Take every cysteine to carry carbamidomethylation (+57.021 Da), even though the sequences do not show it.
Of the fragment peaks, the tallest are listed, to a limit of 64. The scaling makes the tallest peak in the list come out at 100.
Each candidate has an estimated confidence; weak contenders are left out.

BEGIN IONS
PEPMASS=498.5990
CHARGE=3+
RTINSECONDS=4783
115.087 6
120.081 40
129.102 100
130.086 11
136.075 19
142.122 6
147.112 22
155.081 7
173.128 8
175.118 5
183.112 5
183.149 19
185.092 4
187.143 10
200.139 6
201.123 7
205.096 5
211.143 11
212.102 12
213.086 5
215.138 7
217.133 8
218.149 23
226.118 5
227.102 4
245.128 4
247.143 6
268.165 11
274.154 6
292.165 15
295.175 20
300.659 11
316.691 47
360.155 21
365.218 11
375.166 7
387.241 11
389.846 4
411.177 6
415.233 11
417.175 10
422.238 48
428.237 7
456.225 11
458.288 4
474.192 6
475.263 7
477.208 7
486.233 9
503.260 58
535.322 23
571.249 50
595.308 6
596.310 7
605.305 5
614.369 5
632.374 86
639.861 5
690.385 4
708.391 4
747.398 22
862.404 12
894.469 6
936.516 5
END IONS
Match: KYPGGPFDPLGFAK - confident
Molecular formula: C73H104N16O18 | Explained intensity: 83% | Cleavages seen: 10 of 13 | Source protein: Chlorophyll a-b binding protein, chloroplastic (AXG93_1502s1100, A0A176WCV3) | Position in protein: 166-179 | Measured neutral mass: 1492.775 Da
Labelled peaks: 147.112 y1, 218.149 y2, 365.218 y3, 183.112 y3(2+), 422.238 y4, 535.322 y5, 268.165 y5(2+), 632.374 y6, 316.691 y6(2+), 747.398 y7, 894.469 y8, 292.165 b2, 503.260 b5, 300.659 b6(2+), 862.404 b8, 129.102 y1-H2O, 130.086 y1-NH3, 200.139 y2-H2O, 201.123 y2-NH3, 274.154 b2-H2O, 486.233 b5-NH3, 475.263 a5, 155.081 internal PG, 183.149 internal PL-CO, 185.092 internal DP-CO, 205.096 internal GF, 211.143 internal PL, 212.102 internal PGG, 213.086 internal DP, 217.133 internal PF-CO, 245.128 internal PF, 360.155 internal PFD, 375.166 internal YPGG, 415.233 internal PLGF, 417.175 internal GPFD, 456.225 internal PGGPF, 571.249 internal PGGPFD, 120.081 immonium F, 136.075 immonium Y

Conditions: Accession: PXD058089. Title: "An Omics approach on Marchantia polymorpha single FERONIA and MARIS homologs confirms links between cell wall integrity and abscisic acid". Source species: Marchantia polymorpha. Conditions of this sample: run type: fraction series; material: thallus with rhizoids; pooled conditions: Tak-1, Tak-2, Mpfer-1, Mpmri-1; extract: strong cation exchange fractionation; fraction: SCX fraction 8. Proteins were subjected to digestion with trypsin. Instrument = Q Exactive Plus; fragmentation = HCD.